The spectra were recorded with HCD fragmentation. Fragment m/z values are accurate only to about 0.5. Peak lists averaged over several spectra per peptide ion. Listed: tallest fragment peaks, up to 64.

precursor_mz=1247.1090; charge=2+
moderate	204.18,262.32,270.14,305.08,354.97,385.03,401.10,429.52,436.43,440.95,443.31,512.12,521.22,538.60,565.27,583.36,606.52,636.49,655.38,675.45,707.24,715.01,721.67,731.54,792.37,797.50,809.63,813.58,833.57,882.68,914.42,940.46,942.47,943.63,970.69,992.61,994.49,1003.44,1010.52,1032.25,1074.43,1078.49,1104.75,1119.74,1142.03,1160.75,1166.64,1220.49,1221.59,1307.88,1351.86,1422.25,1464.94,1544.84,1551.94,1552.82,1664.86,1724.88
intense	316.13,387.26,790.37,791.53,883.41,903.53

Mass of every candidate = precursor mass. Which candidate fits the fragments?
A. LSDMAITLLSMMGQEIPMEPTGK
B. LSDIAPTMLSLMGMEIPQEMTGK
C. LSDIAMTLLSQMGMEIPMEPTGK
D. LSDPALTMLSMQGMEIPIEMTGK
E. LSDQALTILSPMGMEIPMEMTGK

B
b and y ion matches: 4 for A, 15 for B, 4 for C, 10 for D and 7 for E.

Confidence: 99%
Assignments: 204.18 (y2), 305.08 (y3), 436.43 (y4), 565.27 (y5), 790.37 (y7), 903.53 (y8), 1032.25 (y9), 1220.49 (y11), 1551.94 (y14), 1664.86 (y15), 316.13 (b3), 942.47 (b9), 401.10 (a4), 914.42 (a9), 791.53 (y7 M+1), 1552.82 (y14 M+1)